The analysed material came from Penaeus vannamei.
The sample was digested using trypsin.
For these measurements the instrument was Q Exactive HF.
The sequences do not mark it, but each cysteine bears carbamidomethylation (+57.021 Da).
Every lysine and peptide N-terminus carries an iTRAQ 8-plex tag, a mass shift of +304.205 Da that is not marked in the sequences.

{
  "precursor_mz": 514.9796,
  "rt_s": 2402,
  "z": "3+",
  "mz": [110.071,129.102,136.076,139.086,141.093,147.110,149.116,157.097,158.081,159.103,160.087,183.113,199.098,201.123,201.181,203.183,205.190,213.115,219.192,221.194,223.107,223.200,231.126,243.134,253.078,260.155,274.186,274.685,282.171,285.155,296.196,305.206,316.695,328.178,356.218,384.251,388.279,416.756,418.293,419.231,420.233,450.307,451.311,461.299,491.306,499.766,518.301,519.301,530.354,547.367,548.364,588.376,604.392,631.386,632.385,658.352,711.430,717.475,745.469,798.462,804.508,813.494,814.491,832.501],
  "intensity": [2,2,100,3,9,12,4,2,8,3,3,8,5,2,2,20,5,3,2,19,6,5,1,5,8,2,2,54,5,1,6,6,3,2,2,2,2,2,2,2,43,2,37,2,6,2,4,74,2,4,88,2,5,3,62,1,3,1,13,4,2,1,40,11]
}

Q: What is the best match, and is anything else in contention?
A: DVLLSYPK
Estimated confidence: 0.99
Next best: -

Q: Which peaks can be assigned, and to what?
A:
136.076  imm(Y)
183.113  internal LS-18
201.123  internal LS
274.685  y2^2
356.218  y3^2
420.233  b1
451.311  y1
491.306  a2
519.301  b2
530.354  y2-18
548.364  y2
604.392  a3
632.385  b3
711.430  y3
717.475  a4
745.469  b4
798.462  y4
804.508  a5
814.491  b5-18
832.501  b5